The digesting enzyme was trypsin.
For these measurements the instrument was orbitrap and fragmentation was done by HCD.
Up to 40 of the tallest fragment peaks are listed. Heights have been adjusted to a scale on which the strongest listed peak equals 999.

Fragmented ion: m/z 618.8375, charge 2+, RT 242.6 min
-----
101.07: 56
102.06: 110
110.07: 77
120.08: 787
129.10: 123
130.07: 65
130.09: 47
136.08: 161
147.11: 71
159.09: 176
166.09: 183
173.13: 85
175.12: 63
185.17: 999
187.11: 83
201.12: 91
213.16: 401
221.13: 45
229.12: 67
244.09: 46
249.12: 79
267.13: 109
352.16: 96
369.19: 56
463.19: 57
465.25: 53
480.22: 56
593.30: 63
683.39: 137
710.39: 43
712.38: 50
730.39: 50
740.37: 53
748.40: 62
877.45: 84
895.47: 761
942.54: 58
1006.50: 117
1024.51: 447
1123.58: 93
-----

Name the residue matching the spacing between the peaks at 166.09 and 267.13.
Difference 101.04, in line with threonine (T) (residue mass 101.05).

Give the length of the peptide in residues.
10 amino acid residues.

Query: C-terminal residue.
Phenylalanine, i.e. F.

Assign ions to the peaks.
y1 +F 166.09, y2 +T 267.13, y5 +RIF 683.39, y7 +PD 895.47, y8 +E 1024.51, y9 +V 1123.58, b2 +LV 213.16, b6 710.39, y2-H2O 249.12, y8-H2O 1006.50, a2 185.17, VE-CO internal 201.12, VE internal 229.12, PDR internal 369.19, PDRIFT internal 730.39, immonium E 102.06, immonium F 120.08

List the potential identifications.
LVEPDRIFTF - 99%

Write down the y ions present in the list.
y1, y2, y5, y7, y8 and y9.

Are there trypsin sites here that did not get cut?
Yes, 1: after R6.

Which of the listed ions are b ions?
b2 and b6.